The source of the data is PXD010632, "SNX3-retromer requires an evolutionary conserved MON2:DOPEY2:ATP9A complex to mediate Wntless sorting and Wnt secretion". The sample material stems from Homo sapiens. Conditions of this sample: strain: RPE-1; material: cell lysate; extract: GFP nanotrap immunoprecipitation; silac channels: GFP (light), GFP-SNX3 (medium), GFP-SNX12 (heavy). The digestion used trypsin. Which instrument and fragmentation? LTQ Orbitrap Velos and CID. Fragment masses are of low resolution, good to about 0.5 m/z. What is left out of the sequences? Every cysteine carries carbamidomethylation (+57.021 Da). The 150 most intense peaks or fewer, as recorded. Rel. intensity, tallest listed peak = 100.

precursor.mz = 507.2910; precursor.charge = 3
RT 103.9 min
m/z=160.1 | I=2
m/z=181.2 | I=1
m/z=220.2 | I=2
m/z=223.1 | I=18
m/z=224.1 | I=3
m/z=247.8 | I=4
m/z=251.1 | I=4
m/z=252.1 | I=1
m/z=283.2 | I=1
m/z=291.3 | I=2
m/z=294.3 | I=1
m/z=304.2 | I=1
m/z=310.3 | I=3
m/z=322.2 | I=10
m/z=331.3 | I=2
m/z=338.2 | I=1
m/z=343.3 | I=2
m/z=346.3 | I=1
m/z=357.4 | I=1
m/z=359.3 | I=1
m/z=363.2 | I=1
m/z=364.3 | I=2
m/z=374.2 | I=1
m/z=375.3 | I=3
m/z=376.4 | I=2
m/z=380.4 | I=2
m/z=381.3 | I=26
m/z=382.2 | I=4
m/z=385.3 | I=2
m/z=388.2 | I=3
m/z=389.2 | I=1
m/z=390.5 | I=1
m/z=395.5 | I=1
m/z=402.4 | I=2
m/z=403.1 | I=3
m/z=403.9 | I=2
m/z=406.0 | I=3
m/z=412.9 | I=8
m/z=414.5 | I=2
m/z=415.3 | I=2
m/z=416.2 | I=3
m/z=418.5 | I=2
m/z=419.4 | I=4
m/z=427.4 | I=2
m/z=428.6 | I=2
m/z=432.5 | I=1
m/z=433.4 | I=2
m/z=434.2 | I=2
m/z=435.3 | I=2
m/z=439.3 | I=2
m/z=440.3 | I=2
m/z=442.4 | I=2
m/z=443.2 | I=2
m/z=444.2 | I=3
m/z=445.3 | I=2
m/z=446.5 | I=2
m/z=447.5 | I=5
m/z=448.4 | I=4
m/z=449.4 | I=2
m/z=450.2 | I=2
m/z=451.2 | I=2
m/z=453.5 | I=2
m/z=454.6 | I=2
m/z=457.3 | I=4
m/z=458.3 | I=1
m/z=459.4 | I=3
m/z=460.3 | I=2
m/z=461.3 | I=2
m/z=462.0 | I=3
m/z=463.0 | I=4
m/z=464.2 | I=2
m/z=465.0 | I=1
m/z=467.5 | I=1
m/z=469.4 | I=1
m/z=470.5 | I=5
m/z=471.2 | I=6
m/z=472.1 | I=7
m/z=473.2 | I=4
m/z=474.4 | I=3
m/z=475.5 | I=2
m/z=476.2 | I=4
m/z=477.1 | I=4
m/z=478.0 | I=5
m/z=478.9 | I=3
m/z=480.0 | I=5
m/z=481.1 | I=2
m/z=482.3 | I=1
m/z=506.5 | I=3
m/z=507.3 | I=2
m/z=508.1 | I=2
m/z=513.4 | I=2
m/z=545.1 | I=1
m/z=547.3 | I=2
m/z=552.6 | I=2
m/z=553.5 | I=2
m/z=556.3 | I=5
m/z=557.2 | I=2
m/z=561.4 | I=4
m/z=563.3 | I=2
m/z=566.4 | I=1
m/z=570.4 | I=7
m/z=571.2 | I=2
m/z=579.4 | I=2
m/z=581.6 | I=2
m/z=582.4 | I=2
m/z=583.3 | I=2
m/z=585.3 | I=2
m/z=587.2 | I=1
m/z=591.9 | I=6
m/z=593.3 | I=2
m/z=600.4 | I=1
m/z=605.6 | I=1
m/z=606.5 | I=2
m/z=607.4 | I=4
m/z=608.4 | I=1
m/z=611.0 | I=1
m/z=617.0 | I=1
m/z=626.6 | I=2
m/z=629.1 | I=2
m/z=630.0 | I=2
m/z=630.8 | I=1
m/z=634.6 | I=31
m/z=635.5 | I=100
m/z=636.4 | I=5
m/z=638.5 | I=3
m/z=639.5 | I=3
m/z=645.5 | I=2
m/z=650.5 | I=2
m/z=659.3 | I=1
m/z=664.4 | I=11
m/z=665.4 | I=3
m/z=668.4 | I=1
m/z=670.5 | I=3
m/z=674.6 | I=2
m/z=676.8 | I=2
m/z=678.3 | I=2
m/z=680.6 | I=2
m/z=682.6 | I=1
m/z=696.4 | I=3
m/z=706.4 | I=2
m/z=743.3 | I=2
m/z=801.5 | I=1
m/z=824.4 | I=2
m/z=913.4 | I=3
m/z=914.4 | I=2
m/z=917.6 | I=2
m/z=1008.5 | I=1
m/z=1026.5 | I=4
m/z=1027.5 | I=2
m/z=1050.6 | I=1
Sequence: SYSK(+4.03)LLCGLLAER(+6.02) [99%]
Backbone bonds with an ion: 6 of 12 | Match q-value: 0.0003
Ions assigned: y3 = 381.3 | y5 = 607.4 | y6 = 664.4 | y10++ = 591.9 | y11++ = 635.5 | b2 = 251.1 | b6 = 696.4 | b8 = 913.4 | a2 = 223.1 | y3 M+1 = 382.2 | y5 M+1 = 608.4 | y6 M+1 = 665.4 | b8 M+1 = 914.4